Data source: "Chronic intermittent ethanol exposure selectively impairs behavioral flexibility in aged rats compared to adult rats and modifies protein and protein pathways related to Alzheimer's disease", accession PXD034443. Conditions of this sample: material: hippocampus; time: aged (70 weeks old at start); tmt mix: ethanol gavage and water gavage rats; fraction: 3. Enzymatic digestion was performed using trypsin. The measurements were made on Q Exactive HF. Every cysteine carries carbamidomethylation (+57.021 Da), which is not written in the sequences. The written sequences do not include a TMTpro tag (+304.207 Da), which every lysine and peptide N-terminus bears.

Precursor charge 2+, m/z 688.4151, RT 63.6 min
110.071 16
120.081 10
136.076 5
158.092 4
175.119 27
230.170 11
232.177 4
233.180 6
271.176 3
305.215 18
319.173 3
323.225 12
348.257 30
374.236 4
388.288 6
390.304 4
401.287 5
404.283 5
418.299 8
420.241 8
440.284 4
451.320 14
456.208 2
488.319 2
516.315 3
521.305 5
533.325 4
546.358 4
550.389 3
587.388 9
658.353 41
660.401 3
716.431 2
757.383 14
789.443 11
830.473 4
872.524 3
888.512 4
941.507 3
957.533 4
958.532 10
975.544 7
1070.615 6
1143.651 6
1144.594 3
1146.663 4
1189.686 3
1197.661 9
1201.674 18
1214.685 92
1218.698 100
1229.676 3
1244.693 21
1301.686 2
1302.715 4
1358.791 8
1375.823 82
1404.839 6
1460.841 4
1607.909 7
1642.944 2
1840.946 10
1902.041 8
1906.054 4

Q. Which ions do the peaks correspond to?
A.
- 158.092: y1-NH3
- 175.119: y1
- 271.176: y2-NH3
- 305.215: whole tag
- 390.304: a1
- 401.287: y3
- 418.299: b1
- 488.319: y4
- 546.358: b2
- 587.388: y5
- 660.401: b3
- 716.431: y6
- 789.443: b4
- 830.473: y7
- 888.512: b5
- 941.507: y8-NH3
- 957.533: b6-H2O
- 958.532: y8
- 975.544: b6
- 1070.615: b7-H2O
- 1375.823: prec

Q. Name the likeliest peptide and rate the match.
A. IQNEVSILR [0.99]

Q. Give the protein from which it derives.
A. Serine/threonine-protein kinase DCLK1 (Dclk1, O08875), residues 126 to 134 (other genes whose proteins hold it: 1).